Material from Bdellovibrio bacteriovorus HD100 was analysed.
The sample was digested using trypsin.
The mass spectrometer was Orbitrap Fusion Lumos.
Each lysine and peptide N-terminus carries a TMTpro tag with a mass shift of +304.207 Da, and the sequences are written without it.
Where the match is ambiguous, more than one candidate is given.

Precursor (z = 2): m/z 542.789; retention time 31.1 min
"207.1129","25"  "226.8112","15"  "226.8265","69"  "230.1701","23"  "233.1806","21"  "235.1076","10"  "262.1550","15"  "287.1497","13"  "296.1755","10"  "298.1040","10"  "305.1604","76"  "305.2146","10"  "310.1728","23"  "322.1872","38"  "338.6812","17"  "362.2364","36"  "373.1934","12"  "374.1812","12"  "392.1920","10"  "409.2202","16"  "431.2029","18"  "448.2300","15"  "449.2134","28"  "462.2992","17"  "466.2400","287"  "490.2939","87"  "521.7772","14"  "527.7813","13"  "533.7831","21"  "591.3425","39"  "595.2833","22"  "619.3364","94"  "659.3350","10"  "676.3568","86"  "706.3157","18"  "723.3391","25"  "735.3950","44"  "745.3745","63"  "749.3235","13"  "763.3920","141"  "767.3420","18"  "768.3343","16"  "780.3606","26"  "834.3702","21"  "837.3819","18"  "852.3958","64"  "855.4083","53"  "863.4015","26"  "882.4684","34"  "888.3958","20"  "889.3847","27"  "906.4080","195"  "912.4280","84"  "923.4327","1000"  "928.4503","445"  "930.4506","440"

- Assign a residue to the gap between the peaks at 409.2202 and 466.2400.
  The difference is 57.0198, which corresponds to glycine (G), residue mass 57.0215.

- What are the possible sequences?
  GQEGSFR
Match confidence: very strong
Not ruled out: none close

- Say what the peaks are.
  y2-17 (305.1604), tag ion (305.2146), y2 (322.1872), b1 (362.2364), y3-17 (392.1920), y3 (409.2202), y4-18 (448.2300), y4-17 (449.2134), a2 (462.2992), y4 (466.2400), b2 (490.2939), precursor-18^2+ (533.7831), a3 (591.3425), y5 (595.2833), b3 (619.3364), b4-17 (659.3350), b4 (676.3568), y6-17 (706.3157), y6 (723.3391), a5 (735.3950), b5-18 (745.3745), b5 (763.3920)

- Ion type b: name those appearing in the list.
  b1, b2, b3, b4 and b5.

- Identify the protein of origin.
  Serine protein kinase (prkA, Q6MR70), residues 196 to 202.

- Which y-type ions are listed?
  y2, y3, y4, y5 and y6.